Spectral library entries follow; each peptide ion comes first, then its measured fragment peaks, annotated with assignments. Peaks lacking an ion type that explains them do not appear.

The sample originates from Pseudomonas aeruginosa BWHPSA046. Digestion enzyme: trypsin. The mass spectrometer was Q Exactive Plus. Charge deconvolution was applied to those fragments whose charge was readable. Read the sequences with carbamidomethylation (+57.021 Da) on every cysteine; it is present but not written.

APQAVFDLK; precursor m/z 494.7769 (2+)
70.066|62% [immonium P]
72.081|43% [immonium V]
84.045|12% [immonium Q-NH3]
84.081|16% [immonium K-NH3]
86.097|48% [immonium L/I]
101.071|31% [immonium Q]
120.081|35% [immonium F]
129.102|27% [y_1-H2O]
130.086|9% [y_1-NH3]
141.102|39% [a_2]
143.118|25% [internal-AV-CO]
147.113|30% [y_1]
169.097|24% [b_2]
171.113|11% [internal-AV]
198.123|5% [internal-PQ-CO]
219.149|17% [internal-VF-CO]
226.118|22% [internal-PQ]
242.186|5% [y_2-H2O]
247.144|5% [internal-VF]
260.196|74% [y_2]
297.155|16% [b_3]
299.172|3% [internal-QAV]
362.170|6% [internal-VFD]
368.192|12% [b_4]
375.224|9% [y_3]
396.223|7% [internal-PQAV]
433.208|5% [internal-AVFD]
467.263|4% [b_5]
522.291|19% [y_4]
621.361|16% [y_5]
658.318|18% [internal-PQAVFD]
692.397|50% [y_6]
729.354|5% [b_7]
802.445|16% [y_7-H2O]
803.428|26% [y_7-NH3]
820.453|31% [y_7]
900.480|13% [y_8-NH3]
917.507|100% [y_8]
988.551|7% [precursor]
How sure: high